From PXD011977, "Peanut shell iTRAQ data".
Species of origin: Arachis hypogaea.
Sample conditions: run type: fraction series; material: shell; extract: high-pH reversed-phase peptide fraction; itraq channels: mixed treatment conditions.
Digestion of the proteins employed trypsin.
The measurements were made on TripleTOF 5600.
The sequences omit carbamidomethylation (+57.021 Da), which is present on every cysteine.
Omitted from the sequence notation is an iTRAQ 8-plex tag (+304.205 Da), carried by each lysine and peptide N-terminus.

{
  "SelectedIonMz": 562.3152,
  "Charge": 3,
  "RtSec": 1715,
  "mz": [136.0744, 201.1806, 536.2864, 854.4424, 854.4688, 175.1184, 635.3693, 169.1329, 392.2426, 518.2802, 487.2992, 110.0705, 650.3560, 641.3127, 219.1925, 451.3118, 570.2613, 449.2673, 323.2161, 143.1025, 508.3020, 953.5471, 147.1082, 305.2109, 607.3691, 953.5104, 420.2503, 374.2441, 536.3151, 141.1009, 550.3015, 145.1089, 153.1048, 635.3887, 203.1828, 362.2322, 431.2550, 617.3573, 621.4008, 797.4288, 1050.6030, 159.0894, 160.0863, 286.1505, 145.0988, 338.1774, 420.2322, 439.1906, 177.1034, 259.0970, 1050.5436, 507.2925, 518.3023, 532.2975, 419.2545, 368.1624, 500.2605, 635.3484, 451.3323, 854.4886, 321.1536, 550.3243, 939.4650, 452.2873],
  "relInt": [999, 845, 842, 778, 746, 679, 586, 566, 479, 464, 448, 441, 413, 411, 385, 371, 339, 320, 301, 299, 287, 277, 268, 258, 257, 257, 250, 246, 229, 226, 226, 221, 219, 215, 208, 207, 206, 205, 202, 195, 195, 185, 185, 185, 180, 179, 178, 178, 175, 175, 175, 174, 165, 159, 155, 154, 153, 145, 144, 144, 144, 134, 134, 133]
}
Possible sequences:
* SGSVPVGFYALQR | 0.99
Chemical formula: C70[13C]7H121N20[15N]O21; Theoretical neutral mass: 1683.9251 Da; Mass error: -0.8 ppm; Share of listed intensity explained: 37%; Bond coverage: 9 of 12; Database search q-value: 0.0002
Identified fragments:
| m/z | ion |
|---|---|
| 136.07 | imm Y |
| 175.12 | y1 |
| 286.15 | y2-17 |
| 305.21 | tag ion |
| 368.16 | int GFY |
| 392.24 | b1 |
| 431.26 | b2-18 |
| 449.27 | b2 |
| 487.30 | y4 |
| 508.30 | a3 |
| 518.28 | b3-18 |
| 607.37 | a4 |
| 617.36 | b4-18 |
| 635.37 | b4 |
| 650.36 | y5 |
| 797.43 | y6 |
| 854.44 | y7 |
| 953.51 | y8 |